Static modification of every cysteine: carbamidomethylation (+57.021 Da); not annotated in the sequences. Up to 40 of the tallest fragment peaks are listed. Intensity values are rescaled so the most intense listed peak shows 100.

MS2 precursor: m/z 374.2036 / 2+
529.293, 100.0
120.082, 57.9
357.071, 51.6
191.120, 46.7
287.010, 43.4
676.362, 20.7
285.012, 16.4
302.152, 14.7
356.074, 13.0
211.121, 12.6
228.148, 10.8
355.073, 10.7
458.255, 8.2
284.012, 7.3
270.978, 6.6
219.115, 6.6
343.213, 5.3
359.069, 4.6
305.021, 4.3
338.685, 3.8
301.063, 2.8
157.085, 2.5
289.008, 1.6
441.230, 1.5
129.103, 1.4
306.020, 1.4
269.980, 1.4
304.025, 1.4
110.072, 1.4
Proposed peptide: AFARPW [95%]
PTMs: none; Formula: C37H50N10O7; Precursor error: +8.4 ppm; Matched intensity: 59%; Source protein: Zinc finger protein 579 (ZNF579, Q8NAF0); Species: Homo sapiens; Neutral mass: 746.393 Da
Marked peaks:
529.293, 100.0 <y4>
120.082, 57.9 <Imm-F>
357.071, 51.6 <unknown>
191.120, 46.7 <a2>
287.010, 43.4 <unknown>
676.362, 20.7 <y5>
285.012, 16.4 <unknown>
302.152, 14.7 <y2>
356.074, 13.0 <unknown>
211.121, 12.6 <unknown>
228.148, 10.8 <internal AR>
355.073, 10.7 <unknown>
458.255, 8.2 <y3>
284.012, 7.3 <unknown>
270.978, 6.6 <unknown>
219.115, 6.6 <b2>
343.213, 5.3 <unknown>
359.069, 4.6 <unknown>
305.021, 4.3 <unknown>
338.685, 3.8 <y5++>
301.063, 2.8 <unknown>
157.085, 2.5 <unknown>
289.008, 1.6 <unknown>
441.230, 1.5 <y3-NH3>
129.103, 1.4 <unknown>
306.020, 1.4 <unknown>
269.980, 1.4 <unknown>
304.025, 1.4 <unknown>
110.072, 1.4 <unknown>

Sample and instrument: This one is from Homo sapiens. Dissociation method: HCD.